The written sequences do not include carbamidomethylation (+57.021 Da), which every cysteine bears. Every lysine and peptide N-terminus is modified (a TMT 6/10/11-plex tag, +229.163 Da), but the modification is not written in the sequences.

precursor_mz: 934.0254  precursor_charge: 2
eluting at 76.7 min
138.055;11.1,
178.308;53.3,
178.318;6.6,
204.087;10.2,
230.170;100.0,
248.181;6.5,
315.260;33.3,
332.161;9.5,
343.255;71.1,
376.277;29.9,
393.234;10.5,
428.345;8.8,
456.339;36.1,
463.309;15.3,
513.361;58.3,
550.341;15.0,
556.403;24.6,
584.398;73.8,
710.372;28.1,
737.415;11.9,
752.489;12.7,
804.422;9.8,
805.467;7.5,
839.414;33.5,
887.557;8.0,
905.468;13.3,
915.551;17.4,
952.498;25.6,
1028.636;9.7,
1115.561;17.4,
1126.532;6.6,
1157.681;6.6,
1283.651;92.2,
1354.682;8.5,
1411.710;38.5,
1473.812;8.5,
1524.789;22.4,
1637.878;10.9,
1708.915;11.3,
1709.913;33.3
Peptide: LIGAPAYIECSSK
Estimated confidence: 0.99
Molecular formula: C78[13C]8H141N17[15N]2O24S; Calculated mass: 1866.0327 Da; Error: +1.9 ppm; Intensity explained: 79%; Neutral mass: 1866.036 Da; Stretches of unproven order: P5-A6
Peaks accounted for:
138.055;11.1 [n/a],
178.308;53.3 [n/a],
178.318;6.6 [n/a],
204.087;10.2 [n/a],
230.170;100.0 [whole tag],
248.181;6.5 [n/a],
315.260;33.3 [a_1+],
332.161;9.5 [int PAY],
343.255;71.1 [b_1+],
376.277;29.9 [y_1+],
393.234;10.5 [n/a],
428.345;8.8 [a_2+],
456.339;36.1 [b_2+],
463.309;15.3 [y_2+],
513.361;58.3 [b_3+],
550.341;15.0 [y_3+],
556.403;24.6 [a_4+],
584.398;73.8 [b_4+],
710.372;28.1 [y_4+],
737.415;11.9 [n/a],
752.489;12.7 [b_6+],
804.422;9.8 [n/a],
805.467;7.5 [n/a],
839.414;33.5 [y_5+],
887.557;8.0 [a_7+],
905.468;13.3 [n/a],
915.551;17.4 [b_7+],
952.498;25.6 [y_6+],
1028.636;9.7 [b_8+],
1115.561;17.4 [y_7+],
1126.532;6.6 [n/a],
1157.681;6.6 [b_9+],
1283.651;92.2 [y_9+],
1354.682;8.5 [y_10+],
1411.710;38.5 [y_11+],
1473.812;8.5 [n/a],
1524.789;22.4 [y_12+],
1637.878;10.9 [n/a],
1708.915;11.3 [n/a],
1709.913;33.3 [n/a]

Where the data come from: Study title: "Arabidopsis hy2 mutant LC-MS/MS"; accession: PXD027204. The sample originates from Arabidopsis thaliana. Recorded for this sample: strain: Col-4; material: seedlings; genotype: wild type; medium: half-strength Murashige and Skoog, 1% sucrose, agar; fraction: 5. Proteolysis was carried out with trypsin. Fragmentation by HCD; spectra measured on Orbitrap Fusion Lumos.